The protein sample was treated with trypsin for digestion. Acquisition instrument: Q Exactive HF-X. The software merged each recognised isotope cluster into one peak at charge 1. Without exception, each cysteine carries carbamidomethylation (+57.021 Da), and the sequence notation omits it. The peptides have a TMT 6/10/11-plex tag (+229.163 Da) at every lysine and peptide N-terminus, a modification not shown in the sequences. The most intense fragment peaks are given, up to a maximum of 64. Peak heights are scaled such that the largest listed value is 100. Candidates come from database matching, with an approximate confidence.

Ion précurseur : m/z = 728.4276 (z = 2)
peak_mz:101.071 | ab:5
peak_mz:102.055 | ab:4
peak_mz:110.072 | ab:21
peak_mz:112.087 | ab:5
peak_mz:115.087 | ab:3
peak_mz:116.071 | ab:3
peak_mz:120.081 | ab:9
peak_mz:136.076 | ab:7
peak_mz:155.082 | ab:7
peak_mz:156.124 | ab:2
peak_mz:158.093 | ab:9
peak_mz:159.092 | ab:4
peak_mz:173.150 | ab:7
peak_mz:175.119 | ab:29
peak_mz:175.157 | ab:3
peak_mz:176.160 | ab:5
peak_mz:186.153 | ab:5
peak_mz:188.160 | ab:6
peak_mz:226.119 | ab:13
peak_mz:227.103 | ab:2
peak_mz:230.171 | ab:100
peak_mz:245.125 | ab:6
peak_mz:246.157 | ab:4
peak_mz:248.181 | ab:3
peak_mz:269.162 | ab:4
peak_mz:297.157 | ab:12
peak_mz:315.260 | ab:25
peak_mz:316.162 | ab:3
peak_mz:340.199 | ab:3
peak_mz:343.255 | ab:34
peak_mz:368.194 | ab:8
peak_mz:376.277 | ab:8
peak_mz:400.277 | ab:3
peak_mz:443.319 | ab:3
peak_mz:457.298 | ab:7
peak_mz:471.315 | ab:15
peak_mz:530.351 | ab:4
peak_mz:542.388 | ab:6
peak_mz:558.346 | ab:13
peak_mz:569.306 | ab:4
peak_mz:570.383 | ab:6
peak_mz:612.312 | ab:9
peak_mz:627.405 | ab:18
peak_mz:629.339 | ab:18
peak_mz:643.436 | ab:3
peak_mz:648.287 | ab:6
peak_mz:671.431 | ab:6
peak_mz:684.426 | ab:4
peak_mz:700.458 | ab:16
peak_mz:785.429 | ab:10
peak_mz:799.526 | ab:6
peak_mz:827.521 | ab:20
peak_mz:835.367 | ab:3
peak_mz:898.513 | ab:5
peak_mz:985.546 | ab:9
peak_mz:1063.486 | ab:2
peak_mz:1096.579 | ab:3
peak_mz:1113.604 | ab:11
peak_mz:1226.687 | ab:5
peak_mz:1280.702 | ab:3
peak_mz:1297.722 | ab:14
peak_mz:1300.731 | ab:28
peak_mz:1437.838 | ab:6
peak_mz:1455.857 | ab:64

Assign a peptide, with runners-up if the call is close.
- LQSLGVPGAAASR	near certain, 99%

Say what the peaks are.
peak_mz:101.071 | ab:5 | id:imm. Q
peak_mz:102.055 | ab:4 | id:?
peak_mz:110.072 | ab:21 | id:?
peak_mz:112.087 | ab:5 | id:imm. R-NH3
peak_mz:115.087 | ab:3 | id:?
peak_mz:116.071 | ab:3 | id:?
peak_mz:120.081 | ab:9 | id:?
peak_mz:136.076 | ab:7 | id:?
peak_mz:155.082 | ab:7 | id:?
peak_mz:156.124 | ab:2 | id:?
peak_mz:158.093 | ab:9 | id:y1-NH3
peak_mz:159.092 | ab:4 | id:?
peak_mz:173.150 | ab:7 | id:?
peak_mz:175.119 | ab:29 | id:y1
peak_mz:175.157 | ab:3 | id:?
peak_mz:176.160 | ab:5 | id:?
peak_mz:186.153 | ab:5 | id:?
peak_mz:188.160 | ab:6 | id:?
peak_mz:226.119 | ab:13 | id:internal PGA
peak_mz:227.103 | ab:2 | id:?
peak_mz:230.171 | ab:100 | id:whole tag
peak_mz:245.125 | ab:6 | id:y2-NH3
peak_mz:246.157 | ab:4 | id:?
peak_mz:248.181 | ab:3 | id:?
peak_mz:269.162 | ab:4 | id:?
peak_mz:297.157 | ab:12 | id:internal PGAA
peak_mz:315.260 | ab:25 | id:a1
peak_mz:316.162 | ab:3 | id:y3-NH3
peak_mz:340.199 | ab:3 | id:?
peak_mz:343.255 | ab:34 | id:b1
peak_mz:368.194 | ab:8 | id:internal PGAAA
peak_mz:376.277 | ab:8 | id:?
peak_mz:400.277 | ab:3 | id:?
peak_mz:443.319 | ab:3 | id:a2
peak_mz:457.298 | ab:7 | id:?
peak_mz:471.315 | ab:15 | id:b2
peak_mz:530.351 | ab:4 | id:a3
peak_mz:542.388 | ab:6 | id:?
peak_mz:558.346 | ab:13 | id:b3
peak_mz:569.306 | ab:4 | id:?
peak_mz:570.383 | ab:6 | id:?
peak_mz:612.312 | ab:9 | id:y7-NH3
peak_mz:627.405 | ab:18 | id:?
peak_mz:629.339 | ab:18 | id:y7
peak_mz:643.436 | ab:3 | id:a4
peak_mz:648.287 | ab:6 | id:?
peak_mz:671.431 | ab:6 | id:b4
peak_mz:684.426 | ab:4 | id:?
peak_mz:700.458 | ab:16 | id:?
peak_mz:785.429 | ab:10 | id:y9
peak_mz:799.526 | ab:6 | id:a6
peak_mz:827.521 | ab:20 | id:b6
peak_mz:835.367 | ab:3 | id:?
peak_mz:898.513 | ab:5 | id:y10
peak_mz:985.546 | ab:9 | id:y11
peak_mz:1063.486 | ab:2 | id:?
peak_mz:1096.579 | ab:3 | id:y12-NH3
peak_mz:1113.604 | ab:11 | id:y12
peak_mz:1226.687 | ab:5 | id:?
peak_mz:1280.702 | ab:3 | id:?
peak_mz:1297.722 | ab:14 | id:?
peak_mz:1300.731 | ab:28 | id:?
peak_mz:1437.838 | ab:6 | id:?
peak_mz:1455.857 | ab:64 | id:precursor

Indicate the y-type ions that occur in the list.
y1, y7, y9, y10, y11 and y12.